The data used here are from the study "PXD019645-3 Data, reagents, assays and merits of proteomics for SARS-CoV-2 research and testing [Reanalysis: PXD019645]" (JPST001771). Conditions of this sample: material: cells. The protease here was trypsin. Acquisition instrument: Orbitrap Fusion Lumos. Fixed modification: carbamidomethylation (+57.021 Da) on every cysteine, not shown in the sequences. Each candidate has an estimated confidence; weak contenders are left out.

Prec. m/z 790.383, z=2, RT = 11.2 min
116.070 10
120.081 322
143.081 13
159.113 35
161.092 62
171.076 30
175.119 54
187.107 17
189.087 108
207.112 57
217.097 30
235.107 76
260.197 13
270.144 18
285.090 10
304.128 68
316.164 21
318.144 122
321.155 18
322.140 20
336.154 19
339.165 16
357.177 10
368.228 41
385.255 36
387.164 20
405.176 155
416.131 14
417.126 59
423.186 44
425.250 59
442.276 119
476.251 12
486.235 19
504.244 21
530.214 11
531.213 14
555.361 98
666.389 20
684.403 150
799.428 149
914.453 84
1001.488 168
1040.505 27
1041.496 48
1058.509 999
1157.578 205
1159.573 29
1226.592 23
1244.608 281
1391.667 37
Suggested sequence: TSFSVGSDDELGPIR (very strong, 99%)
Mods: none; Elemental formula: C67H106N18O26; Explained intensity: 91%; Backbone bonds with an ion: 12 of 14; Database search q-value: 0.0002; Precursor neutral mass: 1578.751 Da; Residues whose order the peaks leave open: T1-S2, P13-I14
What each peak is: 175.119 y1+, 385.255 y3+, 442.276 y4+, 555.361 y5+, 684.403 y6+, 799.428 y7+, 914.453 y8+, 1001.488 y9+, 1058.509 y10+, 1157.578 y11+, 1244.608 y12+, 1391.667 y13+, 189.087 b2+, 336.154 b3+, 423.186 b4+, 368.228 y3-NH3+, 425.250 y4-NH3+, 666.389 y6-H2O+, 1040.505 y10-H2O+, 1226.592 y12-H2O+, 171.076 b2-H2O+, 318.144 b3-H2O+, 405.176 b4-H2O+, 504.244 b5-H2O+, 161.092 a2+, 159.113 int(SV-CO), 187.107 int(SV), 207.112 int(SF-CO), 217.097 int(SF-H2O), 235.107 int(SF), 304.128 int(SFS-H2O), 322.140 int(SFS), 120.081 imm. F